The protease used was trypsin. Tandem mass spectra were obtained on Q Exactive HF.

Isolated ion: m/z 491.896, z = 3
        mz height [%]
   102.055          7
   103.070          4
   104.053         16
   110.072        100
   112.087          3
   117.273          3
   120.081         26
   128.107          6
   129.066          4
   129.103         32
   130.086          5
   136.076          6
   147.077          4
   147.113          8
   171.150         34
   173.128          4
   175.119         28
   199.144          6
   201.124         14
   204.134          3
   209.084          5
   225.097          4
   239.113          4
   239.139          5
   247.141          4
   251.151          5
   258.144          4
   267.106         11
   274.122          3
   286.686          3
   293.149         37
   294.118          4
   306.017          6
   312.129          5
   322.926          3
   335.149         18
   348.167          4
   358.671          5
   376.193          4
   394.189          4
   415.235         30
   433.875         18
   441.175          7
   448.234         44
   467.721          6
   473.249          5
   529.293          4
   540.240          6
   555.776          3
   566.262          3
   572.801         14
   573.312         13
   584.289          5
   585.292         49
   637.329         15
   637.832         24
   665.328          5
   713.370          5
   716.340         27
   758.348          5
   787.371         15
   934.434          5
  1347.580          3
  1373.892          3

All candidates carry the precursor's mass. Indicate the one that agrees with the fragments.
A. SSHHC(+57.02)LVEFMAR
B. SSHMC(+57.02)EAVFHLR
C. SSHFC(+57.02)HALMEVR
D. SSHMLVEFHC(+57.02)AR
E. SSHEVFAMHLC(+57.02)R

(E)

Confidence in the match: almost certain, 99%
Annotated peaks: {"102.055": "imm. E", "104.053": "imm. M", "110.072": "imm. H", "112.087": "imm. R-NH3", "120.081": "imm. F", "147.077": "a2", "175.119": "y1", "225.097": "int SH", "239.113": "int HE-CO", "251.151": "int HL", "267.106": "int HE", "274.122": "int LC(+57.02)", "293.149": "y4(2+)", "294.118": "b3-H2O", "312.129": "b3", "335.149": "y2", "358.671": "y5(2+)", "394.189": "y6(2+)", "433.875": "y10(3+)", "441.175": "b4", "448.234": "y3", "467.721": "y7(2+)", "540.240": "b5", "585.292": "y4", "716.340": "y5", "758.348": "b7", "787.371": "y6", "934.434": "y7"}